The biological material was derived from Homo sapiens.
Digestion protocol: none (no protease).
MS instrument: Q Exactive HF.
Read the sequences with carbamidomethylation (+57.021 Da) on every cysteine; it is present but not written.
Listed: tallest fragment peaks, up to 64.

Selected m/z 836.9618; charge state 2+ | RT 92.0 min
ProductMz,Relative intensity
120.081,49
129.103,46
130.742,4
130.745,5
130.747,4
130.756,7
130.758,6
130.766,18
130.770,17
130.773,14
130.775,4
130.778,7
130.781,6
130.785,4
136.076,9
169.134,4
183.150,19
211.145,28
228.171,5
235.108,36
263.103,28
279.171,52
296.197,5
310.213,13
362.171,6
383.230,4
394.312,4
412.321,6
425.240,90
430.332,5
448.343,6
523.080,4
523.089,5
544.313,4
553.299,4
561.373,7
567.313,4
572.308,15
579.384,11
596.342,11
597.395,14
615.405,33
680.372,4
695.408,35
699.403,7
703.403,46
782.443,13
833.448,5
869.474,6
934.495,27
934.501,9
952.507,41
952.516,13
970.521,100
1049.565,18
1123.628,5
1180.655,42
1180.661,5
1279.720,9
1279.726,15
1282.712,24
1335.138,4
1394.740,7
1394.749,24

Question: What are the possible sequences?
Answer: GDVKPVVSSTPLVDFL
Match probability: 99%

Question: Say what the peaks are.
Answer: b10 (970.521), int(PLVD) (425.240), y2 (279.171), immonium F (120.081), y6 (703.403), b12 (1180.655), b10-H2O (952.507), int(DF-CO) (235.108), b7 (695.408), int(DF) (263.103), int(PL) (211.145), b14 (1394.749), int(PL-CO) (183.150), b11-H2O (1049.565), int(PLVDF) (572.308), b13 (1279.726), int(PLV) (310.213), b8 (782.443), b6 (596.342), b9 (869.474), int(VDF) (362.171), int(PVV) (296.197), int(VK) (228.171), int(PVVS) (383.230)

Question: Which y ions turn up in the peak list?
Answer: y2 and y6.

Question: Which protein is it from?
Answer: Transcription initiation factor TFIID subunit 10 (TAF10, Q12962), residues 105 to 120.

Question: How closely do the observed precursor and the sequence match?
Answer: Calculated m/z 836.9614 implies an error of +0.4 ppm.

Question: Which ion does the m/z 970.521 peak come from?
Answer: m/z 970.521 is identified as b10, representing the first 10 residues (GDVKPVVSST), charge 1+.